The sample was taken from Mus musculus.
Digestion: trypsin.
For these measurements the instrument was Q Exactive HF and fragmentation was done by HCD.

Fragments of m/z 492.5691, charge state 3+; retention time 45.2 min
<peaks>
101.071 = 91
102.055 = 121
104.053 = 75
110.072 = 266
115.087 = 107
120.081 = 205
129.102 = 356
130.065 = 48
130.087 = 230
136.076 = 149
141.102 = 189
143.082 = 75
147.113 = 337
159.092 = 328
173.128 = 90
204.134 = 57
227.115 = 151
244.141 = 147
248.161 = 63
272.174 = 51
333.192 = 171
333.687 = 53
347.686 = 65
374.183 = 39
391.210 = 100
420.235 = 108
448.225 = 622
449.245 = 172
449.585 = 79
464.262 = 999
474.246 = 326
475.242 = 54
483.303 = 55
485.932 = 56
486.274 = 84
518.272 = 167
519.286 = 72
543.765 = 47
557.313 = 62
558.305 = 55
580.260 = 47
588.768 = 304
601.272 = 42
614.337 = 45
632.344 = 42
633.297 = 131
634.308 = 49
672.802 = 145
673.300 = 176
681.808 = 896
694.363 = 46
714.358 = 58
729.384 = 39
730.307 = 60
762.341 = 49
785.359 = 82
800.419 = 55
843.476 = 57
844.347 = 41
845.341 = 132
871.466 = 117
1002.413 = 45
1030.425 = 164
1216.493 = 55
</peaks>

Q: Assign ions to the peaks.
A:
m/z 147.113: y1
m/z 333.192: y2
m/z 518.272: y4
m/z 633.297: y5
m/z 762.341: y6
m/z 588.768: y9^2+
m/z 681.808: y10^2+
m/z 714.358: b5
m/z 129.102: y1-18
m/z 130.087: y1-17
m/z 1002.413: y8-18
m/z 580.260: y9-17^2+
m/z 672.802: y10-18^2+
m/z 673.300: y10-17^2+
m/z 272.174: a2
m/z 601.272: internal-WREE
m/z 101.071: Imm-Q
m/z 102.055: Imm-E
m/z 159.092: Imm-W

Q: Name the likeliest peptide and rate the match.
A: LWREEEDGQWK
ID confidence: firm, 99%

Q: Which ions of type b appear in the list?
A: b5.